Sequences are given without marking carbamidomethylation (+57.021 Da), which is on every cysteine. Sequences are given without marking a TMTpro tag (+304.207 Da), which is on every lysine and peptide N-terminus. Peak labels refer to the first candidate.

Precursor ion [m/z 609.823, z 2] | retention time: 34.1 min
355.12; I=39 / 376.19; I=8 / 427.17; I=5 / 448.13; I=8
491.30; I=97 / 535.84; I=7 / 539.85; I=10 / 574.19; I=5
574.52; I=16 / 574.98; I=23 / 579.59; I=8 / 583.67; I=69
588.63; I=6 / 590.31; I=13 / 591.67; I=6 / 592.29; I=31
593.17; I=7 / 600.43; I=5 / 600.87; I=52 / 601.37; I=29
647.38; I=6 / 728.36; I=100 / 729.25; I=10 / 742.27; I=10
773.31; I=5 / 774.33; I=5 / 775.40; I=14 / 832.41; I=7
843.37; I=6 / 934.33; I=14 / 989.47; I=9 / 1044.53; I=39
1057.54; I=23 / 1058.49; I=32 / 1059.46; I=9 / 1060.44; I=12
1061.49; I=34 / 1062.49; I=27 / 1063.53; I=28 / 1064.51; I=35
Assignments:
728.36	y7
843.37	y8 +D
376.19	b1 +A
491.30	b2 +D
590.31	b3 +V
647.38	b4 +G
775.40	b5 +Q
832.41	b6 +G
1044.53	b8 +PD
427.17	y4-NH3
600.87	precursor-H2O++
729.25	y7 M+1
Proposed peptide: ADVGQGPDR (confidence 99%)
Theoretical neutral mass: 1217.6325 Da | Intensity explained: 41% | Cleavages seen: 7 of 8 | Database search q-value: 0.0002 | Protein match: Glyoxalase-like domain-containing protein (KY5_0062, A0A291Q0C8) | Location: 100-108 | Taxon: Streptomyces formicae | Measured neutral mass: 1217.631 Da | Order not shown by the fragments: P7-D8

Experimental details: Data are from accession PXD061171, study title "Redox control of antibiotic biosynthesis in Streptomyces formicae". The sample is from Streptomyces formicae. Sample details: material: whole-cell biomass; medium: SFM agar; time: 5 days growth. The proteins had been digested by trypsin. Fragment spectra were generated by CID and measured on Orbitrap Eclipse. MS2 resolution: low (0.5 m/z tolerance).